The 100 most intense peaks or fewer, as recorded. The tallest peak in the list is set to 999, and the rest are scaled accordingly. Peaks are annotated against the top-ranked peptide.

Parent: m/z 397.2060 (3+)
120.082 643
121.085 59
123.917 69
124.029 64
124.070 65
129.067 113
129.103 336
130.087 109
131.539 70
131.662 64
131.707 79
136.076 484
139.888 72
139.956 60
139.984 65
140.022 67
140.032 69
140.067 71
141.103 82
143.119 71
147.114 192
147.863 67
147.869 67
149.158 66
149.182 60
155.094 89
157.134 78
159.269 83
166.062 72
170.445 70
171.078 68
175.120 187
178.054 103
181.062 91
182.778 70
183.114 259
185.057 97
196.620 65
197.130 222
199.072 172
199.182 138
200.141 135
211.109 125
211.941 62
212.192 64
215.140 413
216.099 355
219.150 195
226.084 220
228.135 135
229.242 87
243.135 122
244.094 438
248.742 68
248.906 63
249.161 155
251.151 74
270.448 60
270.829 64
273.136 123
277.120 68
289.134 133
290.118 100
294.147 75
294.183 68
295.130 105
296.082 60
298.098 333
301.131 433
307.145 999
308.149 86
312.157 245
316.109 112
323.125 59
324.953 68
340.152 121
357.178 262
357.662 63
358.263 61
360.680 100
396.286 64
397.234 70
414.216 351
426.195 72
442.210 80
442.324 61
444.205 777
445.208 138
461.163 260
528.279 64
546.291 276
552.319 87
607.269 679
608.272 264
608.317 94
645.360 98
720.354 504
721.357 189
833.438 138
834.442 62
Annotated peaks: 129.103 y1-H2O, 130.087 y1-NH3, 136.076 immonium Y, 147.114 y1, 200.141 a2, 211.109 b2-NH3, 228.135 b2, 289.134 y2-H2O, 290.118 y2-NH3, 307.145 y2, 308.149 y2 isotope, 340.152 b3-NH3, 357.178 b3, 360.680 y5²⁺, 414.216 int IYH, 426.195 y3-H2O, 444.205 y3, 445.208 y3 isotope, 461.163 int YHC(cam), 607.269 y4, 608.272 y4 isotope, 720.354 y5, 721.357 y5 isotope, 833.438 y6, 834.442 y6 isotope
ID: LNEIIYHC(cam)K
Confidence in the match: firm
PTMs: carbamidomethylation on C8
Monoisotopic mass: 1188.5961 Da
Precursor mass error: +0.0 ppm
Intensity explained: 43%
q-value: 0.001
Organism: Kuenenia stuttgartiensis
Measured neutral mass: 1188.596 Da

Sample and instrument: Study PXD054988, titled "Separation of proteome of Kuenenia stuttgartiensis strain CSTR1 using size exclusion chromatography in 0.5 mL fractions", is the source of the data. The sample was sourced from Candidatus Kuenenia stuttgartensis. Cell extract of the anammox bacterium Kuenenia stuttgartiensis strain CSTR1 was separated by size exclusion chromatography into 0.5 mL fractions. Each fraction and the crude extract were analysed by shotgun proteomics to map protein elution profiles. Recorded for this sample: run type: fraction series; strain: CSTR1; material: cell extract; extract: size exclusion fraction F17 (0.5 mL); fraction: F17. Proteins were cut into peptides with trypsin. Tandem mass spectra were obtained on Orbitrap Fusion by means of HCD fragmentation.